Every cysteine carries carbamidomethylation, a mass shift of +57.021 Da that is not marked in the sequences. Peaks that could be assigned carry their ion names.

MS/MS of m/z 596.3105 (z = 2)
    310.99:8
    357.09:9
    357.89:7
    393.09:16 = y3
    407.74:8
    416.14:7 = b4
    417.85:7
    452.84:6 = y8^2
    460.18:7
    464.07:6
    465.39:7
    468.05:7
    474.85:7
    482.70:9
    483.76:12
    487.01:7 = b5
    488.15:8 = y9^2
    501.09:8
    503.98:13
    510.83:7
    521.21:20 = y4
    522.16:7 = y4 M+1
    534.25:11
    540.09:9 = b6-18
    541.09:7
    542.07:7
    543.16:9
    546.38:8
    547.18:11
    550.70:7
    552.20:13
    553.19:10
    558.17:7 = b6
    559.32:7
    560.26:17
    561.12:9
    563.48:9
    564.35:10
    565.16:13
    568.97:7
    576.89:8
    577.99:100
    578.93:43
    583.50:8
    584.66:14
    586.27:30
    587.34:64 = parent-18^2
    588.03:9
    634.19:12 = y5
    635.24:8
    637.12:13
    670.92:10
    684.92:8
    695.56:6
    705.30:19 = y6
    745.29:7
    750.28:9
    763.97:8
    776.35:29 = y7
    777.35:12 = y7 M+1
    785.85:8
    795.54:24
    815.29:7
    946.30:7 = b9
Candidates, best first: {"TDAQAAIQFAR": "confident, 99%"}
Monoisotopic mass: 1190.6044 Da
Error: +1.7 ppm
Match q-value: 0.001
Order not shown by the fragments: T1-D2, A10-R11

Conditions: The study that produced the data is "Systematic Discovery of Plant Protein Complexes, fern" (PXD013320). Species: Ceratopteris richardii. Frozen fronds powdered, extracted in Tris/NaCl/NP40 buffer, fractionated by SEC (BioSep SEC-s4000), SP3 bead digestion with trypsin, C18 desalting, Orbitrap Fusion data-dependent CID, 75 min gradient. Experimental condition: run type: fraction series; material: frond extract; extract: native extract, size exclusion chromatography. The proteins underwent trypsin digestion. MS/MS acquired on Orbitrap Fusion. Fragment masses are of low resolution, good to about 0.5 m/z.